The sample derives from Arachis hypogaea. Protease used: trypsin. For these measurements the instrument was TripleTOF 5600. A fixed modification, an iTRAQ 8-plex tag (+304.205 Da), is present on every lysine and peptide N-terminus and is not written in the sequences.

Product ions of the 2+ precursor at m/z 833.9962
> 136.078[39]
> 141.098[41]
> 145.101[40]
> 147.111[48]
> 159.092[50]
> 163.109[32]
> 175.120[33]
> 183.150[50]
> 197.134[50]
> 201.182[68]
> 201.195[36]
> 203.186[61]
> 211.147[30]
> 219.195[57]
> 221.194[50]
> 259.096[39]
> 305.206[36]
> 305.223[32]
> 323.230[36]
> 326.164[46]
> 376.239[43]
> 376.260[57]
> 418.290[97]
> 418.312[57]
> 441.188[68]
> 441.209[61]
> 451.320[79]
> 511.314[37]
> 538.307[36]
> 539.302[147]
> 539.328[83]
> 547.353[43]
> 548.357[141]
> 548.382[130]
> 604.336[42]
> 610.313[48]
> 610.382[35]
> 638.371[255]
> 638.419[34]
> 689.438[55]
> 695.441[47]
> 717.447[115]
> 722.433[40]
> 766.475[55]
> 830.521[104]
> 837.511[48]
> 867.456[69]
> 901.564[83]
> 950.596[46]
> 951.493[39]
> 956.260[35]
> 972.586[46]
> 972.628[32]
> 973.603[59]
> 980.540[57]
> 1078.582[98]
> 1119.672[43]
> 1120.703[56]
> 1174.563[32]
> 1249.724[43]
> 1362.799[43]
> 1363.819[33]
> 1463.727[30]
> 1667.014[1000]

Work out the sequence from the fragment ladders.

For precursor m/z 833.9962 and charge 2+: neutral mass 1665.978 Da.

Stepping through the y ions from the C-terminus, beginning from water plus a proton (19.018):
y1 451.320: +432.302 = K(+304.21)
y3 695.441: +244.121 = a mass that would fit F + P, or L/I + M
y4 766.475: +71.034 = A
y5 837.511: +71.036 = A
y6 950.596: +113.085 = L/I
y8 1120.703: +170.107 = a mass that would fit A + V, or G + L/I
Delta mass, final y ion to intact peptide (MH+): 546.28 = an unread stretch

b series, N-terminal residue first, counted from a proton (1.007):
b1 418.290: +417.283 = L/I with the terminal +304.21
b 717.447: +299.157 = a mass that would fit L/I + W
b 830.521: +113.074 = L/I
b 901.564: +71.043 = A
b 972.586: +71.022 = A
b 1119.672: +147.086 = F
Beyond the last b ion, up to the whole peptide (MH+, less water): 529.30 = an unread stretch

The complement of y 1120.703 lies 129.00 from b 418.290: E
The complement of y 451.320 lies 97.00 from b 1119.672: P

Together the steps give LE[170.107 Da]LAAFPK, with each open stretch written as its mass. Mass does not tell L from I, so L stands for either.

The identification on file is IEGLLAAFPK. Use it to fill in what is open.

170.107 Da is GL, whose residues add up to 170.106.
Whole peptide: calculated 1666.028 Da, measured 1665.978.

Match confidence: almost certain
Fragment assignments: 418.290 is b1, 451.320 is y1, 695.441 is y3, 717.447 is b4, 766.475 is y4, 830.521 is b5, 837.511 is y5, 901.564 is b6, 950.596 is y6, 972.586 is b7, 1119.672 is b8, 1120.703 is y8, 1249.724 is y9